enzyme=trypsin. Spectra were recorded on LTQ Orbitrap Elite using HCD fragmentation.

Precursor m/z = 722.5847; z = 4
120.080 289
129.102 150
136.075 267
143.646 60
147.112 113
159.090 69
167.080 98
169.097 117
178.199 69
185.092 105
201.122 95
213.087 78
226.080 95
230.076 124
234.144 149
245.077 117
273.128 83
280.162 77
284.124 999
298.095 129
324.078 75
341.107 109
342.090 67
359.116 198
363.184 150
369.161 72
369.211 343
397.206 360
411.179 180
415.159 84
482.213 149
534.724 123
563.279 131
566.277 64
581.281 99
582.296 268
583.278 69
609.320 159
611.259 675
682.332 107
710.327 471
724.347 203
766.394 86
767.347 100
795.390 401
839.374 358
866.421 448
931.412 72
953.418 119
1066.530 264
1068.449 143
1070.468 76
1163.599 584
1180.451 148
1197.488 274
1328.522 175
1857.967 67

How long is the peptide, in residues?
Its length is 26 residues.

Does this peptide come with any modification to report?
Affirmative: carbamidomethylation on C2.

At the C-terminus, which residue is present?
Lysine (K)

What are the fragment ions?
120.080,imm F
129.102,y1-H2O
147.112,y1
167.080,int(PS-H2O)
169.097,int(PA)
185.092,int(PS)
201.122,int(SL)
230.076,int(ND)
234.144,y2
245.077,int(DE)
284.124,int(PAD)
298.095,b2
341.107,int(END-H2O)
359.116,int(END)
363.184,y3
369.211,int(PSLA)
397.206,int(PADL)
411.179,b3
482.213,b4
534.724,b9++
582.296,y11++
609.320,y5
611.259,b5
682.332,a6
710.327,b6
724.347,y6
795.390,y7
839.374,b7
866.421,y8
953.418,b8
1066.530,y10
1068.449,b9
1163.599,y11
1180.451,b10-NH3
1197.488,b10
1328.522,b11

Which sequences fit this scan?
HC(cam)IAEVENDEMPADLPSLAADFVESK
Match confidence: 99%
Other candidates: none found

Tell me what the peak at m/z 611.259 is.
The peak at m/z 611.259 comes from b5, that is, the first 5 residues (HCIAE), charge 1+.